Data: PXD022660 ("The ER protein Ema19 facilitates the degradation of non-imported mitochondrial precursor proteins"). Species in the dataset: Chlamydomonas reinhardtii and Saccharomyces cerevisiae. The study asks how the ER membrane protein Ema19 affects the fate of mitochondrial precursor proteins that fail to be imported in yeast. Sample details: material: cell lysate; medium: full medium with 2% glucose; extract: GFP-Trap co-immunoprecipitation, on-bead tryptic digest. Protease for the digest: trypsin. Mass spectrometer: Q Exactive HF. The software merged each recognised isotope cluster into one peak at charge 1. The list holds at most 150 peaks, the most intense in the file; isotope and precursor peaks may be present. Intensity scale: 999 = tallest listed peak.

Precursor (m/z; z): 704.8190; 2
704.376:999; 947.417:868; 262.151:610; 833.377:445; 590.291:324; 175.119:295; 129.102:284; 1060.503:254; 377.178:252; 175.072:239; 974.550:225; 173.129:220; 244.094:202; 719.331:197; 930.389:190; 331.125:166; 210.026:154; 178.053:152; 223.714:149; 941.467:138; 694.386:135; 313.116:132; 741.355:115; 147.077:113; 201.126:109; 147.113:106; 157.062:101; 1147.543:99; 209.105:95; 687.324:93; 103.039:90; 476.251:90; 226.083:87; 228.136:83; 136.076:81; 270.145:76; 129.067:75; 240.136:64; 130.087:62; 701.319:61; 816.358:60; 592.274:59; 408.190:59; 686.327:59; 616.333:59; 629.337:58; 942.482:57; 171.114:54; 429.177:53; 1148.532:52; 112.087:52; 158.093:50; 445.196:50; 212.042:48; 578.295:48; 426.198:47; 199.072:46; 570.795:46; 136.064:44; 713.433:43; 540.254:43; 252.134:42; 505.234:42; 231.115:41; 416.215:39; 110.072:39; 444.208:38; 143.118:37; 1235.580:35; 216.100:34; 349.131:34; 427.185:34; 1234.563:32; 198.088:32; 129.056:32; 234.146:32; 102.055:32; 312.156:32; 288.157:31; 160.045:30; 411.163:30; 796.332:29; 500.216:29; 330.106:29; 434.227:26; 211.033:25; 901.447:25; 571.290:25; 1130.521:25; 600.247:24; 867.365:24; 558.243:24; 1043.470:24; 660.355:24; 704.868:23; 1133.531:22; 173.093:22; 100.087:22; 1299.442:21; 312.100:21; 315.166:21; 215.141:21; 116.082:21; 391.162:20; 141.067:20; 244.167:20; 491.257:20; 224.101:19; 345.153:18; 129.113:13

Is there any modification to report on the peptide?
Modifications to report: none.

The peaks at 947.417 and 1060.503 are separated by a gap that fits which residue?
A gap of 113.086 fits leucine or isoleucine (L/I), residue mass 113.084.

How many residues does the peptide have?
13 residues long.

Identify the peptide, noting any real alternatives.
SSSSLNNENVDSR
How sure: secure, 99%

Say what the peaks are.
175.119 = y1 | 262.151 = y2 | 377.178 = y3 | 476.251 = y4 | 590.291 = y5 | 719.331 = y6 | 833.377 = y7 | 947.417 = y8 | 1060.503 = y9 | 1147.543 = y10 | 1234.563 = y11 | 175.072 = b2 | 349.131 = b4 | 158.093 = y1-NH3 | 701.319 = y6-H2O | 816.358 = y7-NH3 | 408.190 = y7-H2O++ | 930.389 = y8-NH3 | 1043.470 = y9-NH3 | 1130.521 = y10-NH3 | 157.062 = b2-H2O | 244.094 = b3-H2O | 331.125 = b4-H2O | 444.208 = b5-H2O | 147.077 = a2 | 173.129 = int. SL-CO | 201.126 = int. SL | 228.136 = int. LN | 270.145 = int. SSL-H2O | 288.157 = int. SSL | 315.166 = int. SLN | 102.055 = immonium E | 112.087 = immonium R-NH3 | 129.113 = immonium R

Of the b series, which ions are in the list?
b2 and b4.

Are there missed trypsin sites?
The peptide contains none.

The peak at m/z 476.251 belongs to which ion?
The peak at m/z 476.251 is the ion y4, which here means the last 4 residues (VDSR), charge 1+.

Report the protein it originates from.
Protein NAM8 (NAM8, Q00539, Saccharomyces cerevisiae), residues 256 to 268.